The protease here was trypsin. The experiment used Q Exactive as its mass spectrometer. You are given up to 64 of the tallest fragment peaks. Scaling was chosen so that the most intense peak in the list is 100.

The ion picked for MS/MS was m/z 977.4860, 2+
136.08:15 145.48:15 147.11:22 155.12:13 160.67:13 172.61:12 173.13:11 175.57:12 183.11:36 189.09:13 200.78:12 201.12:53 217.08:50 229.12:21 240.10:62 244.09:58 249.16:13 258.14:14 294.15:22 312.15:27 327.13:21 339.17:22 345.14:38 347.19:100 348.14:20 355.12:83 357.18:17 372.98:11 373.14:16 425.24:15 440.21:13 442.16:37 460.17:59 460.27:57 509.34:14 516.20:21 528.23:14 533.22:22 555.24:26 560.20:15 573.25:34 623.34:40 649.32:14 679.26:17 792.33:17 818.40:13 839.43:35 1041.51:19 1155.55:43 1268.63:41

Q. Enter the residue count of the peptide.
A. Residues: 17.

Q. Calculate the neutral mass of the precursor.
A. Using (m/z − 1.00728) × 2, the mass is 1952.957 Da.

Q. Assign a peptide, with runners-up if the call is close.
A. ISEQDIINAMCLYIAEK
Reliability: confident, 99%

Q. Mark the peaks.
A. 136.08 [Imm-Y] | 147.11 [y1] | 173.13 [a2] | 183.11 [b2-H2O] | 189.09 [int SE-CO] | 201.12 [b2] | 217.08 [int SE] | 229.12 [int DI] | 244.09 [int QD] | 258.14 [y2-H2O] | 312.15 [b3-H2O] | 327.13 [int SEQ-H2O] | 345.14 [int SEQ] | 347.19 [y3] | 348.14 [int MCL] | 355.12 [int EQD-H2O] | 357.18 [int QDI] | 373.14 [int EQD] | 440.21 [b4-H2O] | 460.17 [int SEQD] | 460.27 [y4] | 555.24 [b5-H2O] | 573.25 [b5] | 623.34 [y5] | 839.43 [y7] | 1041.51 [y9] | 1155.55 [y10] | 1268.63 [y11]

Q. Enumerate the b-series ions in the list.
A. b2 and b5.

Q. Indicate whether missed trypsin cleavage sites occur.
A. No missed sites.

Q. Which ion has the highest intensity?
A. m/z 347.19, ion y3, the last 3 residues (AEK), charge 1+.